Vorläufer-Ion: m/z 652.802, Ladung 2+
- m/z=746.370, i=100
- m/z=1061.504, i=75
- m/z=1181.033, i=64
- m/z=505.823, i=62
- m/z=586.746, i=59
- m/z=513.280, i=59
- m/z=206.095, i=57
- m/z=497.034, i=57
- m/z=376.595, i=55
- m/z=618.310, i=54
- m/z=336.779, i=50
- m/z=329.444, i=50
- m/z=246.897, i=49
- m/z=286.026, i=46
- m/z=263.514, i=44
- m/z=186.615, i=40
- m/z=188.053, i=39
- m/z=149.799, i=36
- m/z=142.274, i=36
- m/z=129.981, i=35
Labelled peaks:
618.310  y5+
746.370  y6+
1061.504  y9+
Sequence: ENSDIQNIEDK
Conf.: 90%
Lower-ranked matches: -
Chemical formula: C52H85N15O24
Cleavages seen: 3 of 10
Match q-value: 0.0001
Protein match: Nuclear pore complex protein NUP133 (NUP133, F4IGA5)
Measured neutral mass: 1303.589 Da
Residues whose order the peaks leave open: E1-N2, S3-I5, N7-K11

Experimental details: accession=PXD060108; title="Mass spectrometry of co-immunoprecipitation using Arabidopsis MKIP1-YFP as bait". Sample from Arabidopsis thaliana. Sample conditions: strain: Col-0; extract: anti-YFP co-immunoprecipitate. Proteins were cut into peptides with trypsin. For these measurements the instrument was Q Exactive. Note that fragments of known charge are reported as if singly charged.